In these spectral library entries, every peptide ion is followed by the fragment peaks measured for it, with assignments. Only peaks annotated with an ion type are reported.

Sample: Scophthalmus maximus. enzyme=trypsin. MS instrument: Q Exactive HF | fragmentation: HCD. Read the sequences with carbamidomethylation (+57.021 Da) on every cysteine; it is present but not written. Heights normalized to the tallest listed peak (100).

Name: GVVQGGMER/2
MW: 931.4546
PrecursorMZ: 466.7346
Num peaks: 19
129.102 66 a2
157.097 29 b2
158.093 2 y1-NH3
175.119 18 y1
200.140 4 VQ-CO internal
228.135 29 VQ internal
256.165 13 b3
304.161 5 y2
330.150 15 y6-H2O++
339.158 8 y6++
380.176 4 y7-NH3++
384.225 2 b4
388.690 8 y7++
492.224 12 y4
549.245 100 y5
659.296 5 y6-H2O
660.280 24 y6-NH3
677.303 78 y6
776.372 41 y7
P(correct): 99%

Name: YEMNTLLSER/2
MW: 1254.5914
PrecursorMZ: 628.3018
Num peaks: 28
136.076 86 Y immonium
175.119 16 y1
187.144 13 TL-CO internal
201.122 2 LS internal
215.139 4 TL internal
216.099 3 NT internal
246.090 6 MN internal
265.118 78 a2
293.113 66 b2
304.162 4 y2
347.140 3 MNT internal
350.705 2 y6-H2O++
391.193 22 y3
424.155 3 b3
473.244 3 y8-H2O++
504.278 31 y4
538.195 2 b4
617.362 27 y5
700.399 2 y6-H2O
718.408 35 y6
814.449 6 y7-H2O
815.426 11 y7-NH3
832.453 52 y7
945.480 8 y8-H2O
963.493 100 y8
1074.521 5 y9-H2O
1075.523 5 y9-H2O M+1
1092.539 17 y9
P(correct): 99%

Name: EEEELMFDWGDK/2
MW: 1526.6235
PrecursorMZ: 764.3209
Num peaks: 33
120.081 21 F immonium
129.102 17 y1-H2O
130.087 6 y1-NH3
147.113 13 y1
159.092 6 W immonium
215.139 3 EL-CO internal
231.098 31 a2
241.082 66 b2-H2O
243.135 7 EL internal
259.092 66 b2
262.141 7 y2
279.116 3 MF internal
319.161 26 y3
354.165 11 EEL-H2O internal
359.132 3 DWG internal
370.126 31 b3-H2O
372.175 9 EEL internal
388.137 10 b3
394.145 6 MFD internal
499.166 39 b4-H2O
505.240 50 y4
517.177 10 b4
612.253 17 b5-H2O
620.266 38 y5
749.331 5 y6-H2O
767.335 81 y6
898.375 100 y7
993.443 3 y8-H2O
1011.459 58 y8
1122.490 6 y9-H2O
1140.500 26 y9
1251.543 4 y10-H2O
1269.550 25 y10
P(correct): 99%